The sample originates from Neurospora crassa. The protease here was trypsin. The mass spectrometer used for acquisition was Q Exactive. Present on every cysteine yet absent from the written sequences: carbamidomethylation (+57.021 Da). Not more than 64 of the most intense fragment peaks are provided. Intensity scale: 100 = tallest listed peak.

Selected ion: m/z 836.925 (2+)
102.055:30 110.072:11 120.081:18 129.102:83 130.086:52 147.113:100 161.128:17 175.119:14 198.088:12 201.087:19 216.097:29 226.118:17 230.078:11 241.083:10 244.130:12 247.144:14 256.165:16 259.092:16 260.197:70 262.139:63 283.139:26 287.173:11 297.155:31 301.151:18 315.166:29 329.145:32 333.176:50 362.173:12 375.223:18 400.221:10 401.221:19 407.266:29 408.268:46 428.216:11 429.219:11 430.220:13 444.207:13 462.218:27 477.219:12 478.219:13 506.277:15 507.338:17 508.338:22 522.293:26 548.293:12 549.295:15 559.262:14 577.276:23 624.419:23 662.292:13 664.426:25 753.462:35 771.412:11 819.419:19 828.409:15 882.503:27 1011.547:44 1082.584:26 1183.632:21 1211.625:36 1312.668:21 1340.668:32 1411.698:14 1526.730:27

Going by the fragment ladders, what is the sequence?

From precursor m/z 836.925 and charge 2+, the neutral mass comes to 1671.835 Da.

y series | from C-terminus | start H2O + H+ (19.018):
y1 147.113: +128.095 = K
y2 262.139: +115.026 = D
y3 333.176: +71.037 = A
y4 462.218: +129.042 = E
y6 662.292: +200.074 = a gap (could be A + E, in either order)
MH+ - last y ion: 1010.55 = a gap, not read here

Take a proton (1.007) as the start and read the b series from the N-terminus:
b(n) 624.419: +623.412 = a gap, not read here
b(n) 753.462: +129.043 = E
b(n) 882.503: +129.041 = E
b(n) 1011.547: +129.044 = E
b(n) 1082.584: +71.037 = A
b(n) 1211.625: +129.041 = E
b(n) 1340.668: +129.043 = E
b(n) 1411.698: +71.030 = A
b(n) 1526.730: +115.032 = D
Step from the final b ion to the whole peptide (MH+ - H2O): 128.10 = K

Partial sequence: [gap 623.412]EEEAEEADK.

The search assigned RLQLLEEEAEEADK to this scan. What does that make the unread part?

RLQLL accounts for the 623.412 gap (calc. 623.412).
Total: 1671.832 Da calculated, 1671.835 Da from the precursor.

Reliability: very strong, 99%
Peak labels: 102.055 is immonium E; 129.102 is y1-H2O; 130.086 is y1-NH3; 147.113 is y1; 201.087 is int. EA; 241.083 is int. EE-H2O; 244.130 is y2-H2O; 259.092 is int. EE; 262.139 is y2; 315.166 is y3-H2O; 333.176 is y3; 444.207 is y4-H2O; 462.218 is y4; 506.277 is b8 2+; 624.419 is b5; 662.292 is y6; 753.462 is b6; 828.409 is p-NH3 2+; 882.503 is b7; 1011.547 is b8; 1082.584 is b9; 1183.632 is a10; 1211.625 is b10; 1312.668 is a11; 1340.668 is b11; 1411.698 is b12; 1526.730 is b13